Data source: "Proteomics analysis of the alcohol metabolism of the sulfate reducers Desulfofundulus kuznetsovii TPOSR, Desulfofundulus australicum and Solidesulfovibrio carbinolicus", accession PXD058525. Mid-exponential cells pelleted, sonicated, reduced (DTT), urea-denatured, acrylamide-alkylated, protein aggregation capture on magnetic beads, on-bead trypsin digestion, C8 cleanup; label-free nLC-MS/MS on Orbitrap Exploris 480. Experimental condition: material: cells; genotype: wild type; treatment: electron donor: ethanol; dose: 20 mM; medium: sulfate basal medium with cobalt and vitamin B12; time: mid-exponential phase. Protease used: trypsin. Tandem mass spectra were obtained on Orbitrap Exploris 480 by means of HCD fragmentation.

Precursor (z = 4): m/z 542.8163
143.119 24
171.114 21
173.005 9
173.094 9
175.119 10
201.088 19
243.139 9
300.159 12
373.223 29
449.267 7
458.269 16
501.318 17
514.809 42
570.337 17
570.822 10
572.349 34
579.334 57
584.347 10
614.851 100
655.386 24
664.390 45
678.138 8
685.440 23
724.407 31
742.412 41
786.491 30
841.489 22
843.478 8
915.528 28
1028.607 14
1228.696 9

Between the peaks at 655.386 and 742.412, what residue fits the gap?
Observed 87.026, residue mass 87.032, matched to serine (S).

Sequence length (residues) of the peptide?
Its length is 21 residues.

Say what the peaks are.
143.12: a2
171.11: b2
173.09: AE-CO internal
175.12: y1
201.09: AE internal
243.14: b5²⁺
300.16: VAE internal
373.22: y3
449.27: y8-H2O²⁺
458.27: y8²⁺
501.32: y4
514.81: y9²⁺
570.34: y10-H2O²⁺
570.82: b12²⁺
572.35: y5
579.33: y10²⁺
584.35: b6
614.85: y11²⁺
655.39: b7
664.39: y12²⁺
685.44: y6
724.41: b8-H2O
742.41: b8
786.49: y7
841.49: b9
915.53: y8
1028.61: y9
1228.70: y11

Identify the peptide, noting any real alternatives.
GIDKAVASVVAELETLAKPTR
Estimated confidence: confident

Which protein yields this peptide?
Chaperonin GroEL (groL, A0A4V0YRB5, Solidesulfovibrio carbinolicus), residues 119 to 139.

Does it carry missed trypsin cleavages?
Yes: after K4 (1 in all).

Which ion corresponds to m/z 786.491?
Peak m/z 786.491 -> y7: the last 7 residues (TLAKPTR), charge 1+.